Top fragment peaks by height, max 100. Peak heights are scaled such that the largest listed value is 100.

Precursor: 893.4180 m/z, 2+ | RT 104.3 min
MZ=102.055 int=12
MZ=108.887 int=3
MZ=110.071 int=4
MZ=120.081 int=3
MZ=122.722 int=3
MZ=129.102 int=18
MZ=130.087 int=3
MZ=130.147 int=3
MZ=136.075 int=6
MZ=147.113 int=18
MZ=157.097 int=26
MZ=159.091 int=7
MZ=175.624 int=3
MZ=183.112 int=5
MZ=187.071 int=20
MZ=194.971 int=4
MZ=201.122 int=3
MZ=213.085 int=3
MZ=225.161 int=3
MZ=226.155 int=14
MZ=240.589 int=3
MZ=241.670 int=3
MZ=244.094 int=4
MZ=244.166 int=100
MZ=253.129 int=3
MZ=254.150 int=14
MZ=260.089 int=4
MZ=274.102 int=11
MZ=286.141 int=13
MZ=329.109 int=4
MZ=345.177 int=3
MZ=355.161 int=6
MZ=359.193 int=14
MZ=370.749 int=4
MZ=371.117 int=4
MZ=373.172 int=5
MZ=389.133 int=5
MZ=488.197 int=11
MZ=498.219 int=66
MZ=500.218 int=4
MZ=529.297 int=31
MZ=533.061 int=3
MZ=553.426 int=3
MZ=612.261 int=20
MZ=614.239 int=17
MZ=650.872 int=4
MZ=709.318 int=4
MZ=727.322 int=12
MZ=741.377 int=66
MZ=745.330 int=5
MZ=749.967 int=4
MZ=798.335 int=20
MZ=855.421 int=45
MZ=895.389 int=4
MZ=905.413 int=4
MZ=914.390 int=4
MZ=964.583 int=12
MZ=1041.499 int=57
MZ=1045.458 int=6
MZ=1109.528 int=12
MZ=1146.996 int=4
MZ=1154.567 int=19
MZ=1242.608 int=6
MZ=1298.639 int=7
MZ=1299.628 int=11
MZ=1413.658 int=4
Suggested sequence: VGESDGSIWNPDGIDPK, probability 99%
Chemical formula: C77H116N20O29 | Error: -0.1 ppm | Backbone bonds with an ion: 11 of 16 | Neutral mass: 1784.821 Da | Residues whose order the peaks leave open: V1-G2, G6-I8, P11-D12, G13-I14
Fragment assignments: y2 = 244.166, y7 = 741.377, internal PDGID = 498.219, y9 = 1041.499, y8 = 855.421, y5 = 529.297, b2 = 157.097, internal GE = 187.071, a2 = 129.102, y1 = 147.113, b7-H2O = 614.239, y3 = 359.193, y2-H2O = 226.155, b3 = 286.141, b8-H2O = 727.322, immonium E = 102.055, internal GES = 274.102, b5 = 488.197, immonium W = 159.091, y12 = 1298.639, b10 = 1045.458, b4-H2O = 355.161, b4 = 373.172, internal SI-H2O = 183.112, b8 = 745.330, internal GESD = 389.133, internal SDG = 260.089, y13 = 1413.658, internal PD = 213.085, y1-NH3 = 130.087, internal SI = 201.122, a4 = 345.177

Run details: Origin (species): Homo sapiens. Recorded for this sample: method: Q Exactive, LC-MS/MS. Fragmentation was carried out by HCD.